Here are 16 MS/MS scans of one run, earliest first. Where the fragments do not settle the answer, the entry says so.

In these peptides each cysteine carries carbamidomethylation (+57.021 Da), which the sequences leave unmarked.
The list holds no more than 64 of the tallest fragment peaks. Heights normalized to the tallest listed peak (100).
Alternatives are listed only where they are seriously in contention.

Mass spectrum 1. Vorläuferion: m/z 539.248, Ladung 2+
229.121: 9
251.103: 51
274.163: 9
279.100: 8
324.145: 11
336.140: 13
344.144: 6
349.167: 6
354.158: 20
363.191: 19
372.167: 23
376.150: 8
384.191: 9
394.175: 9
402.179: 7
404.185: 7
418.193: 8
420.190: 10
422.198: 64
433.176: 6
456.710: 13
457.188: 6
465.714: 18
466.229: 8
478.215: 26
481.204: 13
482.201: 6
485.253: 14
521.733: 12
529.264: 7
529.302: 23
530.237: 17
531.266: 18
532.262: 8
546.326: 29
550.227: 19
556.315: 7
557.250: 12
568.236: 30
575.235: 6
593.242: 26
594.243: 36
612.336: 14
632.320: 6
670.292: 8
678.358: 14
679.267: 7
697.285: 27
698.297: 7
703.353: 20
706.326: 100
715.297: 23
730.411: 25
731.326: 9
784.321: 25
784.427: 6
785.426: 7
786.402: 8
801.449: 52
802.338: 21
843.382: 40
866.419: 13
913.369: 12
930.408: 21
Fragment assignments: 363.19 [y3 +SEK]; 478.22 [y4 +D]; 593.24 [y5 +D]; 706.33 [y6 +L]; 843.38 [y7 +H]; 422.20 [y7++]; 930.41 [y8 +S]; 465.71 [y8++]; 372.17 [b3 +FSH]; 485.25 [b4 +L]; 715.30 [b6 +DD]; 802.34 [b7 +S]; 575.24 [y5-H2O]; 456.71 [y8-H2O++]; 354.16 [b3-H2O]; 697.29 [b6-H2O]; 784.32 [b7-H2O]; 913.37 [b8-H2O]; 457.19 [b8-H2O++]; 530.24 [parent-H2O++]; 344.14 [int. LDD]; 481.20 [int. HLDD]
Hits: {"FSHLDDSEK": 0.99}
Monoisotopic mass: 1076.4775 Da
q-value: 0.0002

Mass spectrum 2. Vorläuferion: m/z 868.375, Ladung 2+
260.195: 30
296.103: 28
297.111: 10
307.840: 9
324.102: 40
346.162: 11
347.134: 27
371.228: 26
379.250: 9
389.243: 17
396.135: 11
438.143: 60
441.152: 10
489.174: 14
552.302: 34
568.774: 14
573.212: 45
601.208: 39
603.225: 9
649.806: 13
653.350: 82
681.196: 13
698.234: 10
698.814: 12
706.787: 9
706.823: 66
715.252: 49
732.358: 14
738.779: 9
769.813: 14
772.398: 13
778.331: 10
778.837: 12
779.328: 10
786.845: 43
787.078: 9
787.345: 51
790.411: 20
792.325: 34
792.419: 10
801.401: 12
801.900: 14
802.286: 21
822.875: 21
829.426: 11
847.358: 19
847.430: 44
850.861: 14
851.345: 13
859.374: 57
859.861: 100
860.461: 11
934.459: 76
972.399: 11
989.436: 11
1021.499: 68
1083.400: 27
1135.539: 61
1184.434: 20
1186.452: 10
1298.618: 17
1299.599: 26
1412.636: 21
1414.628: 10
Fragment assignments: no ion series assigned
Hits: no confident match

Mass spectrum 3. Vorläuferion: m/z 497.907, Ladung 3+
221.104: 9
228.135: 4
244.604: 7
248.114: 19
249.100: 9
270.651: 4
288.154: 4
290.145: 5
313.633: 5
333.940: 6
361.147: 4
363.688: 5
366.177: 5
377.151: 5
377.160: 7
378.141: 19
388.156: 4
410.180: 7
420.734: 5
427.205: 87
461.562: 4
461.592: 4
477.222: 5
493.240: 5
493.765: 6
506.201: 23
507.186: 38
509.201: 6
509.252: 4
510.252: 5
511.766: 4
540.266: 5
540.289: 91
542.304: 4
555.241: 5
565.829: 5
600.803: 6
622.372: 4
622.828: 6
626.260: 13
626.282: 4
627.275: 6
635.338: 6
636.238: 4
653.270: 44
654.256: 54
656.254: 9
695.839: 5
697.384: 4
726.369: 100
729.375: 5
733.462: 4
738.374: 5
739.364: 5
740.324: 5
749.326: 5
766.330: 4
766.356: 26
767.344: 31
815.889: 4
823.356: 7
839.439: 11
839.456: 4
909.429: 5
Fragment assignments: 290.15 [y2 +DR]; 427.21 [y3 +H]; 540.29 [y4 +L]; 270.65 [y4++]; 726.37 [y5 +W]; 363.69 [y5++]; 839.46 [y6 +I]; 493.77 [y7++ +F]; 506.20 [b4]; 653.27 [b5 +F]; 766.36 [b6 +I]; 410.18 [y3-NH3]; 248.11 [b2-H2O]; 249.10 [b2-NH3]; 377.16 [b3-H2O]; 378.14 [b3-NH3]; 636.24 [b5-NH3]; 749.33 [b6-NH3]; 366.18 [int. LHD]
Hits: {"QHEE[Dehydrated]FIWLHDR": 0.80, "QHE[Dehydrated]EFIWLHDR": 0.10}

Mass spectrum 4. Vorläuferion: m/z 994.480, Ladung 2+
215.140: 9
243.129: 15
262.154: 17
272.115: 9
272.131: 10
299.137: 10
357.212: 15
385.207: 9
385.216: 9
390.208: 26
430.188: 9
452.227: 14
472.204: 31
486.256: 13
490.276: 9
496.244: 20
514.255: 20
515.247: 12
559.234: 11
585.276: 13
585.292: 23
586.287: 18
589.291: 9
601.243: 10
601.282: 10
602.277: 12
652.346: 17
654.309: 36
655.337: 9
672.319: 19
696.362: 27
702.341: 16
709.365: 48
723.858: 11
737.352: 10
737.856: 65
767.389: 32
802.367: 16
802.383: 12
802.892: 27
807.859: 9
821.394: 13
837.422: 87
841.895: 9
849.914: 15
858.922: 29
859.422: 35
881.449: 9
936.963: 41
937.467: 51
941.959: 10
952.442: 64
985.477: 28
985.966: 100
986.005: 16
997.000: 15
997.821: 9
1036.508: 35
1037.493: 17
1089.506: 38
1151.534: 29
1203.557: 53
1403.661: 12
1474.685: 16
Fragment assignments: 262.15 [y2 +SR]; 390.21 [y3 +Q]; 652.35 [y5 +YV]; 709.37 [y6 +G]; 837.42 [y7 +Q]; 952.44 [y8 +D]; 1089.51 [y9 +H]; 1203.56 [y10 +N]; 602.28 [y10++]; 1403.66 [y12 +SI]; 702.34 [y12++]; 1474.69 [y13 +A]; 737.86 [y13++]; 802.38 [y14++ +E]; 858.92 [y15++ +I]; 936.96 [y17++ +GV]; 385.21 [b4]; 514.26 [b5 +E]; 585.29 [b6 +A]; 672.32 [b7 +S]; 1036.51 [b10 +INH]; 1151.53 [b11 +D]; 849.91 [y15-H2O++]; 496.24 [b5-H2O]; 654.31 [b7-H2O]; 767.39 [b8-H2O]; 881.45 [b9-H2O]; 357.21 [a4]; 486.26 [a5]; 985.48 [parent-H2O++]; 985.97 [parent-NH3++]; 452.23 [int. SINH]; 859.42 [y15++ iso1]; 937.47 [y17++ iso1]
Hits: {"DGVIEASINHDQGYVQSR": 0.75}

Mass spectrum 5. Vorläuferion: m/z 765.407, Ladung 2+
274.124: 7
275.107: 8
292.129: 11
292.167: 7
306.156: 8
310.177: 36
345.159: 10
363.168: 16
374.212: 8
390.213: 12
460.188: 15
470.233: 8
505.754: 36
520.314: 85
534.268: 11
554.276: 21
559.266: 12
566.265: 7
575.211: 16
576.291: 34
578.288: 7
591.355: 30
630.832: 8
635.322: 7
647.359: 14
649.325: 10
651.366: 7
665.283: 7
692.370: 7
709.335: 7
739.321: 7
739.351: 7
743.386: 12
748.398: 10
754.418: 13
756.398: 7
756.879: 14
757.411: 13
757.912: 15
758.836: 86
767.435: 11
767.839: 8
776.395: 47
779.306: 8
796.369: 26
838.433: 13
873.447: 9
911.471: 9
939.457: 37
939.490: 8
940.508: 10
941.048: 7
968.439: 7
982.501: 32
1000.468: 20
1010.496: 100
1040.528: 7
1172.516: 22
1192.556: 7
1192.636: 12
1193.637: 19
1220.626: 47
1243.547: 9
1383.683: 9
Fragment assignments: 310.18 [y2 +YK]; 520.31 [y4 +PL]; 591.36 [y5 +A]; 754.42 [y6 +Y]; 647.36 [b5]; 776.40 [b6 +E]; 939.46 [b7 +Y]; 470.23 [b7++]; 1010.50 [b8 +A]; 505.75 [b8++]; 554.28 [b9++ +P]; 1220.63 [b10 +L]; 1383.68 [b11 +Y]; 292.17 [y2-H2O]; 748.40 [a6]; 982.50 [a8]; 1192.64 [a10]; 756.40 [parent-H2O++]; 756.88 [parent-NH3++]
Hits: {"TRFE[Methyl]VEYAPLYK": 0.25, "TRFEVE[Methyl]YAPLYK": 0.25, "TR[Methyl]FEVEYAPLYK": 0.20}

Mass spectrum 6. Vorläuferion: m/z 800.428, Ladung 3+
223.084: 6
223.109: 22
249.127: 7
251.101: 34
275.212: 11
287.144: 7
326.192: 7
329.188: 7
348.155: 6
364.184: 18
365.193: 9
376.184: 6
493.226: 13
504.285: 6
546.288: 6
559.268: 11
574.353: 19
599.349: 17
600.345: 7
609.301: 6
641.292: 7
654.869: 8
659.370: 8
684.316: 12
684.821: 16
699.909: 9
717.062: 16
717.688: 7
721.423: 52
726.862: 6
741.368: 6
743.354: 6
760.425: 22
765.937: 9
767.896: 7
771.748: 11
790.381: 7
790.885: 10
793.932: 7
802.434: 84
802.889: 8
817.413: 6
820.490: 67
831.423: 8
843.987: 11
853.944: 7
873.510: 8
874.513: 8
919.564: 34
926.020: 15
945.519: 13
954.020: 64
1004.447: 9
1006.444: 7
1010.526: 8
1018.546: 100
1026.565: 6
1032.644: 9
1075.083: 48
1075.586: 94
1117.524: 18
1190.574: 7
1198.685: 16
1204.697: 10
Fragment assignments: no ion series assigned
Hits: unidentified

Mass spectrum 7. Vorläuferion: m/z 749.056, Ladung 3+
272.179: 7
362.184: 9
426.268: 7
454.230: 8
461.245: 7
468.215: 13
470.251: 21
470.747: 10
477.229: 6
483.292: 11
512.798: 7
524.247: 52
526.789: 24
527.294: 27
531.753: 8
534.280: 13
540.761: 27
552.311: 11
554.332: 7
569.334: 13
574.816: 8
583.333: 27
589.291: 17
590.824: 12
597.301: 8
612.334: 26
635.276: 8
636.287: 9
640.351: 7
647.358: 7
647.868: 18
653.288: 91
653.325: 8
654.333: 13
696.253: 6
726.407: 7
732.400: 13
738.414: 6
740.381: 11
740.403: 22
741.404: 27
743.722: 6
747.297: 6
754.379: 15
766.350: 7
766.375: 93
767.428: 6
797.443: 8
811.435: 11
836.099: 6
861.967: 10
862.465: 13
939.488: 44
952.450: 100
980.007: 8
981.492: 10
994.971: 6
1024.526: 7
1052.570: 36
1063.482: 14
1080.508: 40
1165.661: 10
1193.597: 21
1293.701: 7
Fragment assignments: no ion series assigned
Hits: no reliable match

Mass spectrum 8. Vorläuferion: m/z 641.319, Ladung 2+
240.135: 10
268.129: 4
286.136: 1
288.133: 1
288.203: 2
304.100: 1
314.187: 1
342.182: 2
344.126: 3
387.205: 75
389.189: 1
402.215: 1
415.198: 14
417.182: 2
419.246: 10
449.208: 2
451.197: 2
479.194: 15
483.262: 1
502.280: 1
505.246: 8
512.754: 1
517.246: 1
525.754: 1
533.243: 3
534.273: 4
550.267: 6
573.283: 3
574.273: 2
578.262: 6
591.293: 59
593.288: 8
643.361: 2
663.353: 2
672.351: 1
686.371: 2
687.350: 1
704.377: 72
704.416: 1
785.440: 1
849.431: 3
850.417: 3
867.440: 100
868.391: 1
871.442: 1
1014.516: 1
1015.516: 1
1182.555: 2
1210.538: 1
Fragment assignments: 288.20 [y2 +LR]; 419.25 [y3 +M]; 534.27 [y4 +D]; 591.29 [y5 +G]; 704.38 [y6 +I]; 867.44 [y7 +Y]; 1014.52 [y8 +F]; 1182.56 [y10 +D[Dehydrated]A]; 268.13 [b3 +VD[Dehydrated]A]; 415.20 [b4 +F]; 578.26 [b5 +Y]; 402.22 [y3-NH3]; 517.25 [y4-NH3]; 573.28 [y5-H2O]; 686.37 [y6-H2O]; 687.35 [y6-NH3]; 849.43 [y7-H2O]; 850.42 [y7-NH3]; 240.14 [a3]; 387.21 [a4]; 550.27 [a5]; 417.18 [int. IGDM]; 479.19 [int. D[Dehydrated]AFY]; 1015.52 [y8 iso1]
Hits: {"VD[Dehydrated]AFYIGDMLR": 0.85}
Monoisotopic mass: 1280.6223 Da
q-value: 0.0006

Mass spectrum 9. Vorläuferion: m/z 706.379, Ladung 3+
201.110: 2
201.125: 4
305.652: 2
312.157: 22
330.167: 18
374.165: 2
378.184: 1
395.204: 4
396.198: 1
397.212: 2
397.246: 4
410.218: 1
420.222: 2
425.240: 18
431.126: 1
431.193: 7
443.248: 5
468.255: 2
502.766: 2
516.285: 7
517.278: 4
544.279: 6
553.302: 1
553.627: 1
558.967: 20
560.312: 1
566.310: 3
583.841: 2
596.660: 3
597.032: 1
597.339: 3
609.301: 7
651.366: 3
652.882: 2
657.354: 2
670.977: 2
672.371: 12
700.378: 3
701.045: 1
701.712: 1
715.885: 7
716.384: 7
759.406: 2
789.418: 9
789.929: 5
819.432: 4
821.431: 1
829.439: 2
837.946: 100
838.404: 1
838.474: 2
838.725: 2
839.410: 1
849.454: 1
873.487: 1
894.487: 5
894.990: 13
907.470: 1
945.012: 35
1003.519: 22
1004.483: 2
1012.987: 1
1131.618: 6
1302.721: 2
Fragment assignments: 395.20 [y3 +GYR]; 609.30 [y5 +VD]; 819.43 [y7 +PI]; 410.22 [y7++]; 1003.52 [y9 +PS]; 1131.62 [y10 +K]; 566.31 [y10++]; 715.89 [y13++ +E[Methyl]GV]; 789.42 [y14++ +F]; 837.95 [y15++ +P]; 894.49 [y16++ +I]; 596.66 [y16+++]; 945.01 [y17++ +T]; 330.17 [b3 +DIT]; 443.25 [b4 +I]; 829.44 [y15-NH3++]; 312.16 [b3-H2O]; 425.24 [b4-H2O]; 597.34 [b11-H2O++]; 201.13 [a2]; 700.38 [parent-H2O+++]; 397.25 [int. SPIV]; 544.28 [int. PFE[Methyl]GV]; 672.37 [int. PFE[Methyl]GVK]; 716.38 [y13++ iso1]
Hits: {"DITIPFE[Methyl]GVKPSPIVDGYR": 0.60}

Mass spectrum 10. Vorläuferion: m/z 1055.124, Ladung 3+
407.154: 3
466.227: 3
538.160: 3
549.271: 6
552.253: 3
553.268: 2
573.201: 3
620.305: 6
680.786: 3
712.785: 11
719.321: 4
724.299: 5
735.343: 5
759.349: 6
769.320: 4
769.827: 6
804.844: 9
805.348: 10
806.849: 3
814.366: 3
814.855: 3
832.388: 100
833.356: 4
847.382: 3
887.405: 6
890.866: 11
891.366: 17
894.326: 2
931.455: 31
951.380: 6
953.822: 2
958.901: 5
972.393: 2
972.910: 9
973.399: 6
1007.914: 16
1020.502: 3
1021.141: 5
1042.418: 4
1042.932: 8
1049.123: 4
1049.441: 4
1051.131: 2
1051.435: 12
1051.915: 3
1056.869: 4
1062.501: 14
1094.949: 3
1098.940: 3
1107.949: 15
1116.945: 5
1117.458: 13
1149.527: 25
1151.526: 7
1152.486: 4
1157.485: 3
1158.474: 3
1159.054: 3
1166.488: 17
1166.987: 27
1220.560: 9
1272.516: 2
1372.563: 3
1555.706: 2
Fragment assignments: no ion series assigned
Hits: unidentified

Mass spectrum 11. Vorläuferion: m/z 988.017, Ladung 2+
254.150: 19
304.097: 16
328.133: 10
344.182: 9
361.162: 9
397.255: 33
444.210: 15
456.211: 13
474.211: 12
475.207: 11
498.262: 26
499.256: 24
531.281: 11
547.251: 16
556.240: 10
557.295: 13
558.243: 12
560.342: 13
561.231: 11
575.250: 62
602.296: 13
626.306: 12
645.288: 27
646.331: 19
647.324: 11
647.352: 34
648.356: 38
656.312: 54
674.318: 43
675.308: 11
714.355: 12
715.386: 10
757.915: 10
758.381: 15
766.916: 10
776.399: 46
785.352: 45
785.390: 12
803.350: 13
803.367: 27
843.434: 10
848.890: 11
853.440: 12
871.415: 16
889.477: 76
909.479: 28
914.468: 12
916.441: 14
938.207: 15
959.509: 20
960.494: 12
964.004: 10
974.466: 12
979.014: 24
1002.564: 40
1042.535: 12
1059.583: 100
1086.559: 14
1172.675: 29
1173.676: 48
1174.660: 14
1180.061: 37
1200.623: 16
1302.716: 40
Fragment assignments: no ion series assigned
Hits: unknown

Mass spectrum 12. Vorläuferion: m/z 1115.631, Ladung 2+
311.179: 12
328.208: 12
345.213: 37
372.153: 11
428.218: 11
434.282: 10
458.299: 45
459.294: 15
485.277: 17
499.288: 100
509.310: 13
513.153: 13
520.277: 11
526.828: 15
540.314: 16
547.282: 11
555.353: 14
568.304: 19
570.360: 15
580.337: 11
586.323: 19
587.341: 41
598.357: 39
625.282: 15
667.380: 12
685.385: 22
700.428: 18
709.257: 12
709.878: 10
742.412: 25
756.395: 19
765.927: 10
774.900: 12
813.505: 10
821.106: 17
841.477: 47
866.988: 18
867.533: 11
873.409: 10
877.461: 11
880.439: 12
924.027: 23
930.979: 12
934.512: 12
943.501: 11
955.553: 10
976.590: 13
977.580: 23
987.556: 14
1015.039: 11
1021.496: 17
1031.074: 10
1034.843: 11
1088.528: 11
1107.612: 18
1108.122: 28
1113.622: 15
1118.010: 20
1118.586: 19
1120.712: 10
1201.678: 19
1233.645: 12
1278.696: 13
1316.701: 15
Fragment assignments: 345.21 [y3 +PTK]; 458.30 [y4 +L]; 700.43 [y6 +VE[Methyl]]; 813.51 [y7 +L]; 976.59 [y8 +Y]; 1113.62 [y9 +H]; 499.29 [b5]; 598.36 [b6 +V]; 685.39 [b7 +S]; 742.41 [b8 +G]; 841.48 [b9 +V]; 765.93 [b14++]; 580.34 [b6-H2O]; 667.38 [b7-H2O]; 934.51 [b17-H2O++]; 570.36 [a6]
Hits: {"VASQIVSGVLYHYLVE[Methyl]LPTK": 0.75}

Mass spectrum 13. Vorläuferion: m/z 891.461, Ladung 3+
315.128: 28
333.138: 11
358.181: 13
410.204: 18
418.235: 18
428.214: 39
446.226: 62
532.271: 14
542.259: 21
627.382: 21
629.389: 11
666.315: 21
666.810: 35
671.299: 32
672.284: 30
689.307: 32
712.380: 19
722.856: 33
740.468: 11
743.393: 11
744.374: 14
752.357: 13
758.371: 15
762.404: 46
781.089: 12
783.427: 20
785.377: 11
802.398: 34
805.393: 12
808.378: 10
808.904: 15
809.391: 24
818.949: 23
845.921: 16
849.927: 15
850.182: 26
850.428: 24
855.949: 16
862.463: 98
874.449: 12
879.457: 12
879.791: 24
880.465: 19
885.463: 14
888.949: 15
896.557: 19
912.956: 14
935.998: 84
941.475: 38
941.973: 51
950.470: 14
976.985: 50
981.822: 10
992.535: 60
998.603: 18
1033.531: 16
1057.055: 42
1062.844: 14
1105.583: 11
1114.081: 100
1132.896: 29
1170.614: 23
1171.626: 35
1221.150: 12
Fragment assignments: no ion series assigned
Hits: unknown

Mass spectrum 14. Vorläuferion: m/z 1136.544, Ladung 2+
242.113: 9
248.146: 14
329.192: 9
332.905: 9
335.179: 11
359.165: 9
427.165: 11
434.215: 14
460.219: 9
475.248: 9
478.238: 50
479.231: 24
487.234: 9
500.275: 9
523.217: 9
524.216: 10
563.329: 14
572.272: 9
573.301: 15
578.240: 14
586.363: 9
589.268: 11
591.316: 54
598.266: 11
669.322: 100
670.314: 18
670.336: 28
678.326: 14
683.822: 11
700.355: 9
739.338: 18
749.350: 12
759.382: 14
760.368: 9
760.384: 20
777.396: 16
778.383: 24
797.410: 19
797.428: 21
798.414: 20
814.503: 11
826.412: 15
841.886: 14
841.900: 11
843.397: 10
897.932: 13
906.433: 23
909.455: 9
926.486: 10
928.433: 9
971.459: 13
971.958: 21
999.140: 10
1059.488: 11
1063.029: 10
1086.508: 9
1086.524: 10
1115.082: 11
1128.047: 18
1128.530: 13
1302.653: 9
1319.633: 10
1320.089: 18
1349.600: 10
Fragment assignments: 572.27 [y4]; 669.32 [y5 +P]; 797.43 [y6 +K]; 683.82 [y10++]; 897.93 [y13++ +LWE]; 971.46 [y14++ +F]; 478.24 [b5]; 591.32 [b6 +L]; 777.40 [b7 +W]; 906.43 [b8 +E]; 1349.60 [y10-NH3]; 739.34 [y11-H2O++]; 242.11 [b3-H2O]; 460.22 [b5-H2O]; 573.30 [b6-H2O]; 759.38 [b7-H2O]; 841.90 [b14-H2O++]; 1128.05 [parent-NH3++]; 523.22 [int. PFYD]; 971.96 [y14++ iso1]
Hits: {"TSAAFLWEYFMQKPFYDK": 0.90}
Monoisotopic mass: 2271.0711 Da
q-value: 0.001

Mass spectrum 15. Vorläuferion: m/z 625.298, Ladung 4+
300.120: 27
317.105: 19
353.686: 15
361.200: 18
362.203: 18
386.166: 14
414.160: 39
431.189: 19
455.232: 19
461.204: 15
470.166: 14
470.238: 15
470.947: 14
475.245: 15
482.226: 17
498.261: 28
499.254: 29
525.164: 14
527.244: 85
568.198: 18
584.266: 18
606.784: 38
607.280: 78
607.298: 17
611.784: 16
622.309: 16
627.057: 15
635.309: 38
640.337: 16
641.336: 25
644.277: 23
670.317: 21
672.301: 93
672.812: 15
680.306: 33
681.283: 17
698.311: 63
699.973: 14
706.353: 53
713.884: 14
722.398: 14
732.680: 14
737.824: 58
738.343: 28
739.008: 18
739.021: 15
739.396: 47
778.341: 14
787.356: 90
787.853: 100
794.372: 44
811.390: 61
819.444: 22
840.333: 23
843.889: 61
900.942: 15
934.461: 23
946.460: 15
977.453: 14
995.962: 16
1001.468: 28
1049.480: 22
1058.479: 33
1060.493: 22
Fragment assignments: 361.20 [y2 +WR]; 498.26 [y3 +H]; 635.31 [y4 +H]; 706.35 [y5 +A]; 353.69 [y5++]; 819.44 [y6 +L]; 934.46 [y7 +D]; 1049.48 [y8 +D]; 606.78 [y9++ +Y]; 672.30 [y10++ +M]; 737.82 [y11++ +M]; 787.36 [y12++ +V]; 843.89 [y13++ +I]; 1058.48 [y17++]; 738.34 [y18+++ +P]; 584.27 [b6]; 698.31 [b7 +N]; 811.39 [b8 +I]; 778.34 [y12-H2O++]; 680.31 [b7-H2O]; 681.28 [b7-NH3]; 794.37 [b8-NH3]; 1060.49 [b19-NH3++]; 670.32 [a7]; 300.12 [int. PDS]; 414.16 [int. PDSN]; 461.20 [int. HHW]; 525.16 [int. MYDD]; 527.24 [int. PDSNI]; 787.85 [y12++ iso1]
Hits: {"NGIPDSNIIVMMYDDLAHHWR at M+1": 0.90, "NGIPDSN[Deamidated]IIVMMYDDLAHHWR": 0.05}
Monoisotopic mass: 2496.1678 Da
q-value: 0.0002

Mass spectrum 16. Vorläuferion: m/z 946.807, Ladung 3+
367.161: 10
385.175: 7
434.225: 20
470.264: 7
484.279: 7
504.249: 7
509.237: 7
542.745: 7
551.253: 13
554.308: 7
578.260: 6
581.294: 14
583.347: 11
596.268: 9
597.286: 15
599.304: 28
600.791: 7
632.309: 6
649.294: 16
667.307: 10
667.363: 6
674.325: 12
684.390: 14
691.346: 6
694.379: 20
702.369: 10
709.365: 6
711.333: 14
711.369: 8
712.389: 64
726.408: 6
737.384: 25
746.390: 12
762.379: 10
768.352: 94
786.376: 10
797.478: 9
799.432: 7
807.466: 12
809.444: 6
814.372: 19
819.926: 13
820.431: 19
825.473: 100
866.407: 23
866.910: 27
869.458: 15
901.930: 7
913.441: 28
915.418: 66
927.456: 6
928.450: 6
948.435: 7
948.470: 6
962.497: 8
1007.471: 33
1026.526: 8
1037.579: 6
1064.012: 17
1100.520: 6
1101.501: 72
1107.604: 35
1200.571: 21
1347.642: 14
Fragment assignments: 434.23 [y4]; 597.29 [y5 +Y]; 711.33 [y6 +N]; 768.35 [y7 +G]; 915.42 [y8 +F]; 1101.50 [y9 +W]; 551.25 [y9++]; 1200.57 [y10 +V]; 600.79 [y10++]; 1347.64 [y11 +F]; 674.33 [y11++]; 542.75 [y9-NH3++]; 1026.53 [b18-H2O++]
Hits: {"ELVHEILPNASESAFVWFGNYSAEK at M+1": 0.85}
Monoisotopic mass: 2836.3708 Da
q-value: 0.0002

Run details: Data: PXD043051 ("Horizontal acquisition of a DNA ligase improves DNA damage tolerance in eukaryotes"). Sample source (organism): Adineta vaga. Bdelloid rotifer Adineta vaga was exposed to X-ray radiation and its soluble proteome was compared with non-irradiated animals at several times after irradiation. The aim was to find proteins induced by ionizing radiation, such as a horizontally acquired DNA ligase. Sample details: material: whole animal soluble protein extract. Proteolysis: trypsin. Instrument of acquisition: timsTOF Pro.